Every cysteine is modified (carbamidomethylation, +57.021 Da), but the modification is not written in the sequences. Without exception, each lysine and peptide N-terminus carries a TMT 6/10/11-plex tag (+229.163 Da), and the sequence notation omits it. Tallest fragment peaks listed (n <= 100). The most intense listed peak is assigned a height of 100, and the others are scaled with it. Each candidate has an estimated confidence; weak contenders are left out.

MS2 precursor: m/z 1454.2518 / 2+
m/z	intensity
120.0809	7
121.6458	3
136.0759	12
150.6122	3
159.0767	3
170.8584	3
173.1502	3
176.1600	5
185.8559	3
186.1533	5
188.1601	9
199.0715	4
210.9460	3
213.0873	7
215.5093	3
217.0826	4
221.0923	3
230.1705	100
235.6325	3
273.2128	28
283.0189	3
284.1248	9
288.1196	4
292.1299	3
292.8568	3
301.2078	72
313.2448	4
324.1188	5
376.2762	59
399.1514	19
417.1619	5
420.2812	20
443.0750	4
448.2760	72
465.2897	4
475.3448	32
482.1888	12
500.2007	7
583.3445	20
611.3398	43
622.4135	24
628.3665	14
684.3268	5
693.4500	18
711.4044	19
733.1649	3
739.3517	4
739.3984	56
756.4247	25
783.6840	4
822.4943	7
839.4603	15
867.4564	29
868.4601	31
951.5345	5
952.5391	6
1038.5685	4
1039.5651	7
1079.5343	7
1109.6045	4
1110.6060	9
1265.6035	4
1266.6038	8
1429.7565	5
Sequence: AFYQQPDADTIGYVASEEAFVK
How sure: secure, 99%
Next best: none found
Elemental formula: C128[13C]8H201N27[15N]2O41
Calculated mass: 2906.4744 Da
Error: +5.0 ppm
Cleavages seen: 15 of 21
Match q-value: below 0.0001
Protein: Clathrin light chain B (Cltb, Q6IRU5)
Residues: 160-181
Measured neutral mass: 2906.489 Da
Fragment assignments:
m/z 120.08: imm(F)
m/z 136.08: imm(Y)
m/z 159.08: internal AS
m/z 199.07: internal DT-H2O
m/z 213.09: internal PD
m/z 217.08: internal DT
m/z 221.09: internal GY
m/z 230.17: whole tag
m/z 273.21: a(1)
m/z 284.12: internal PDA
m/z 288.12: internal ADT
m/z 292.13: internal YQ
m/z 301.21: b(1)
m/z 376.28: y(1)
m/z 399.15: internal PDAD
m/z 417.16: internal ASEE
m/z 420.28: a(2)
m/z 448.28: b(2)
m/z 475.34: y(2)
m/z 500.20: internal PDADT
m/z 583.34: a(3)
m/z 611.34: b(3)
m/z 622.41: y(3)
m/z 693.45: y(4)
m/z 711.40: a(4)
m/z 739.40: b(4)
m/z 822.49: y(5)
m/z 839.46: a(5)
m/z 867.46: b(5)
m/z 868.46: b(5) 13C
m/z 951.53: y(6)
m/z 1038.57: y(7)
m/z 1079.53: b(7)
m/z 1109.60: y(8)
m/z 1265.60: b(9)

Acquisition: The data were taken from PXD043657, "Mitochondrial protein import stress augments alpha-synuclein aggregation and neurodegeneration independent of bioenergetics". Sample source (organism): Mus musculus. Conditions of this sample: material: spinal cord, Triton X-100 insoluble fraction; extract: 0.5% Triton X-100 insoluble fraction. Protein cleavage by trypsin. Instrument | Orbitrap Fusion Lumos.